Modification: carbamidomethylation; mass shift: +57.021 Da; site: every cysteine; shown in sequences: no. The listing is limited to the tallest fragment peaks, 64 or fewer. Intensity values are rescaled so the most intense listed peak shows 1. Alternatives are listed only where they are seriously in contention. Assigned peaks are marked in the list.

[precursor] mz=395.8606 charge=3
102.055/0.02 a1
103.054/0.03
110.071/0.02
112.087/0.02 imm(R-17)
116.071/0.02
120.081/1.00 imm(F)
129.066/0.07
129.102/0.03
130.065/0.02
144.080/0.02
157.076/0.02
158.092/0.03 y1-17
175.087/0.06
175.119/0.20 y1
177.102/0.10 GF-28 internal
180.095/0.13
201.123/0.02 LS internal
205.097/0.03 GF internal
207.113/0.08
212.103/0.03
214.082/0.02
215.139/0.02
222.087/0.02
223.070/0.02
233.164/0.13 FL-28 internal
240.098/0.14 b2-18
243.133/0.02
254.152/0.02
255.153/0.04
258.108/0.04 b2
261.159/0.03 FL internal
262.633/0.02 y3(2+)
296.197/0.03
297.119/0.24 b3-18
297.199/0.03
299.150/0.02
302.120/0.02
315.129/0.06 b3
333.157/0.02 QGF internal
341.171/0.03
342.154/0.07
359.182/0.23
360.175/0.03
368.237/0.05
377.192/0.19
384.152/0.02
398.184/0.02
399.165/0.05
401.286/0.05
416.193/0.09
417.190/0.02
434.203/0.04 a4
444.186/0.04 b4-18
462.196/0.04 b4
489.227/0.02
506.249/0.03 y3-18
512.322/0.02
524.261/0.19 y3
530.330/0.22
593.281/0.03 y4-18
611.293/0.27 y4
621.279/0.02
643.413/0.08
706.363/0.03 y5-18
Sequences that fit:
- EQGFLSYWR, firm
PTMs: none
Chemical formula: C56H76N14O15
Error: -1.3 ppm
Intensity explained: 59%
Cleavages seen: 6 of 8
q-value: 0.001
From protein: ADP/ATP translocase 4 (Slc25a31, Q3V132)
Position in protein: 77-85
Protein's organism: Mus musculus
Neutral mass: 1184.560 Da

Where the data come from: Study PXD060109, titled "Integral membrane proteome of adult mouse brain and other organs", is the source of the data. Sample source (organism): Mus musculus. Experimental condition: genotype: wild type; material: heart; extract: integral membrane fraction (carbonate-extracted); time: adult. Protease: trypsin.